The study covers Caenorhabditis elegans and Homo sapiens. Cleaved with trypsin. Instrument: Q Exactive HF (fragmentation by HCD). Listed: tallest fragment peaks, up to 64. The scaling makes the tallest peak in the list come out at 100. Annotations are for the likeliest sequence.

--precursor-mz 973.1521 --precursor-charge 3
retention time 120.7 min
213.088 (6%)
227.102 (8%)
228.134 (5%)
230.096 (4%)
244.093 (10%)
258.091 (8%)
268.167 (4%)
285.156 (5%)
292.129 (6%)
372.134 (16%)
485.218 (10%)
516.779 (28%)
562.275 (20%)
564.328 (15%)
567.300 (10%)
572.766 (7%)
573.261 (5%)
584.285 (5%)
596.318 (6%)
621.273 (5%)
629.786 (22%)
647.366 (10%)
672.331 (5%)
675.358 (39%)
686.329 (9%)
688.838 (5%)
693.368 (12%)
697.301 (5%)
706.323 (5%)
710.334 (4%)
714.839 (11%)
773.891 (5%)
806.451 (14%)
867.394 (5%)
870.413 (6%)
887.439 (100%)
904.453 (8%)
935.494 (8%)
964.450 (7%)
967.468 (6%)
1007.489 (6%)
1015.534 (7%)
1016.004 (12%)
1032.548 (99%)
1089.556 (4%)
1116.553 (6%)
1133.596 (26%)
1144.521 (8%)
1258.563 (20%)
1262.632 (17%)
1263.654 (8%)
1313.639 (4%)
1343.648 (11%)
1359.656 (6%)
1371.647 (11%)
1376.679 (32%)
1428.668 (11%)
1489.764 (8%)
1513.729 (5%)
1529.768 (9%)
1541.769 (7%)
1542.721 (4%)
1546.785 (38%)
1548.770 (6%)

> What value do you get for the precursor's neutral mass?
Taking the proton mass 1.00728 off the m/z and then multiplying by 3 gives 2916.434 Da.

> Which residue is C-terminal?
Lysine (K)

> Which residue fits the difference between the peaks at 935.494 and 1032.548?
A residue mass of 97.053, that of proline (P), matches the observed gap of 97.054.

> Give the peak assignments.
564.33,y4
693.37,y5 +E
806.45,y6 +I
935.49,y7 +E
1032.55,y8 +P
516.78,y8++
1133.60,y9 +T
567.30,y9++
1262.63,y10 +E
1376.68,y11 +N
688.84,y11++
1489.76,y12 +L
1546.79,y13 +G
773.89,y13++
967.47,y16++ +C(cam)NI
1016.00,y17++ +P
292.13,b2 +YQ
562.28,b4 +NR
675.36,b5 +I
887.44,b7 +PD
1144.52,b9 +PC(cam)
572.77,b9++
1258.56,b10 +N
629.79,b10++
1371.65,b11 +I
686.33,b11++
1428.67,b12 +G
714.84,b12++
1359.66,y11-NH3
1529.77,y13-NH3
1007.49,y17-NH3++
870.41,b7-NH3
621.27,b10-NH3++
706.32,b12-NH3++
647.37,a5
1343.65,a11
213.09,int. PD
227.10,int. PE
228.13,int. NI
230.10,int. PC(cam)-CO
244.09,int. NE
258.09,int. PC(cam)
285.16,int. NIG
372.13,int. PC(cam)N
485.22,int. PC(cam)NI
697.30,int. PDPC(cam)NI

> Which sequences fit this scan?
YQNRIPDPC(cam)NIGLNETPEIENRFK
Certainty: near certain
Other possibilities: none